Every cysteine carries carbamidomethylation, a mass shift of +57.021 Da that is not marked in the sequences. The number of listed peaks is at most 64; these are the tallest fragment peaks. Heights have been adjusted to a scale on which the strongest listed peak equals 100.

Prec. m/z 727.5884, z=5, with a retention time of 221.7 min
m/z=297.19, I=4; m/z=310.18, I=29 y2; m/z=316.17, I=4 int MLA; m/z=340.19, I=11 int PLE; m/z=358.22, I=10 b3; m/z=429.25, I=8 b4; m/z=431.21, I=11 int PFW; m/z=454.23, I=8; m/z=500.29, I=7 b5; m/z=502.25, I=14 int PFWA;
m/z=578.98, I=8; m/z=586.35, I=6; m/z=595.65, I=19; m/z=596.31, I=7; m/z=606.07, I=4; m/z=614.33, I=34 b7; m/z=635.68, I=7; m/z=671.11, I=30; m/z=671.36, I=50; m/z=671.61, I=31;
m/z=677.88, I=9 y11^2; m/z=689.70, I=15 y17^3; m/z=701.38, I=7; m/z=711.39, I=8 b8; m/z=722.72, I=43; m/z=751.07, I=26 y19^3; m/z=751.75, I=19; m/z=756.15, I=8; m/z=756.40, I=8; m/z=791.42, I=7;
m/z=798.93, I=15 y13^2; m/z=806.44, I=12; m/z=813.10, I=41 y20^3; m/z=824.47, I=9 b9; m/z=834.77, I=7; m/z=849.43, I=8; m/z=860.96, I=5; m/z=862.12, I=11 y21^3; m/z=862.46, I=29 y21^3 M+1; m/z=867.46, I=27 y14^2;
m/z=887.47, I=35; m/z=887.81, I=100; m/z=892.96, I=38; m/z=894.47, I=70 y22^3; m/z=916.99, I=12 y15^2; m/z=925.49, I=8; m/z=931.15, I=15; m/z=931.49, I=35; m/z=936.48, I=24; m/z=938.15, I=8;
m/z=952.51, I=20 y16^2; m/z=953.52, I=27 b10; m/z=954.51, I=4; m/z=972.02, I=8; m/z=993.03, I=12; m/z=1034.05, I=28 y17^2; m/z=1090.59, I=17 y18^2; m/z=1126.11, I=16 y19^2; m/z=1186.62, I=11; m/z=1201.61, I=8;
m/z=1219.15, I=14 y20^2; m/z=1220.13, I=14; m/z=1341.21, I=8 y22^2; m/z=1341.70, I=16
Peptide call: LMLAAGGPLEPFWALYAVHNQPHVRELLAEYK [99%]
Chemical formula: C171H257N43O43S | Calculated mass: 3632.8966 Da | Precursor error: +2.5 ppm | From protein: Sulfite oxidase, mitochondrial (Suox, Q8R086) | Residues: 126-157 | Observed mass: 3632.906 Da

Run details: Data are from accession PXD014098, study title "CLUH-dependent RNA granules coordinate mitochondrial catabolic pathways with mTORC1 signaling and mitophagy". Species: Mus musculus. The sample: material: primary hepatocytes; genotype: liver-specific Cluh knockout. Digestion protease: trypsin. Note that the data were acquired on Q Exactive with HCD fragmentation.